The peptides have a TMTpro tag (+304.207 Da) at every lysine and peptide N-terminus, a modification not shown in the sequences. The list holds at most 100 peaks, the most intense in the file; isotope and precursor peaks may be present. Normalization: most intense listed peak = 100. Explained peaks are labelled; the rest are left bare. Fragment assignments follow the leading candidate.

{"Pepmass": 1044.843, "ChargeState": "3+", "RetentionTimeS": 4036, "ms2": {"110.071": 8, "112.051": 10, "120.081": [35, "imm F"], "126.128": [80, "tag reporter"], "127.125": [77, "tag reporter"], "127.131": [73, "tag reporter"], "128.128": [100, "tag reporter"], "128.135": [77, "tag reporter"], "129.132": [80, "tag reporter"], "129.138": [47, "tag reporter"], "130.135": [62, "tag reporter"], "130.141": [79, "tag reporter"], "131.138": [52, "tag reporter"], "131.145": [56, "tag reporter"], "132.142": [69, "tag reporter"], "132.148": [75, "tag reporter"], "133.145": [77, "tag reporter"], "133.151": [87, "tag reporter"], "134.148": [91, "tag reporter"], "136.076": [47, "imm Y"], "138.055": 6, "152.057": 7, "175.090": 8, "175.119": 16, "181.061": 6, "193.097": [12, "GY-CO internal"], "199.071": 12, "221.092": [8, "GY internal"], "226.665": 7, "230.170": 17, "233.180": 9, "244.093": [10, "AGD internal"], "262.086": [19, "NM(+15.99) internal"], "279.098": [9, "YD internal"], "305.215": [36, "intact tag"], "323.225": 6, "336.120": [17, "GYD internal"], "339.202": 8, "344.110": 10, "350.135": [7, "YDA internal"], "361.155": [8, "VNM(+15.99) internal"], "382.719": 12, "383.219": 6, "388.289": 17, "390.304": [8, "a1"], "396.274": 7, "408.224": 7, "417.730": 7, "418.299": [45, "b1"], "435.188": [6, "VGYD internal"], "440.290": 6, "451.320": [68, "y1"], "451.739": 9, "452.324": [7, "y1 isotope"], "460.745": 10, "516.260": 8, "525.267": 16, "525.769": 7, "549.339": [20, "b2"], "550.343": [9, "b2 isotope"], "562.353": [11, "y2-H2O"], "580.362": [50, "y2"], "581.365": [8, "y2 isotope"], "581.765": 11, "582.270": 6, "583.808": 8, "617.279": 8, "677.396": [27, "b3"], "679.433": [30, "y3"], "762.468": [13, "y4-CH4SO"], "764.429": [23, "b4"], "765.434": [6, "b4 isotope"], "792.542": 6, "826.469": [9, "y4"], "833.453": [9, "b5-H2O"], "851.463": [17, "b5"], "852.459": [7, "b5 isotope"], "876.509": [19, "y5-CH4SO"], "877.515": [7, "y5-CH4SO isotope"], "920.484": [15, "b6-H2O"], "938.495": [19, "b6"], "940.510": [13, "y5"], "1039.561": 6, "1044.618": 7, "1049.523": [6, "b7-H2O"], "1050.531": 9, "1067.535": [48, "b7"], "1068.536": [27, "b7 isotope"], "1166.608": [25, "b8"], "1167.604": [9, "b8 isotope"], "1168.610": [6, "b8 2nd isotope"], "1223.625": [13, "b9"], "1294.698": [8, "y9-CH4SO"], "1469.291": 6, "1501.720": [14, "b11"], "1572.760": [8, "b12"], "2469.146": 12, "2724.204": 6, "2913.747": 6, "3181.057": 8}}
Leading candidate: IMQSSSEVGYDAMAGDFVNM(+15.99)VEK
Estimated confidence: secure, 99%
Formula: C122[13C]14H216N28[15N]4O45S3
Calculated monoisotopic mass: 3131.5111 Da
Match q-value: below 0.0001
Protein match: 60 kDa heat shock protein, mitochondrial (HSPD1, P10809)
Residues: 494-516
Observed mass: 3131.507 Da
Residues whose order the peaks leave open: Y10-D11, M13-V18

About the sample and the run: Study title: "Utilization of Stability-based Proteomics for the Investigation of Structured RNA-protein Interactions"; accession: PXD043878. Sample origin: Homo sapiens. Experimental condition: strain: LNCaP; material: nuclear lysate. The peptides result from digestion with trypsin. The spectra come from Orbitrap Exploris 480, and fragmentation was by HCD.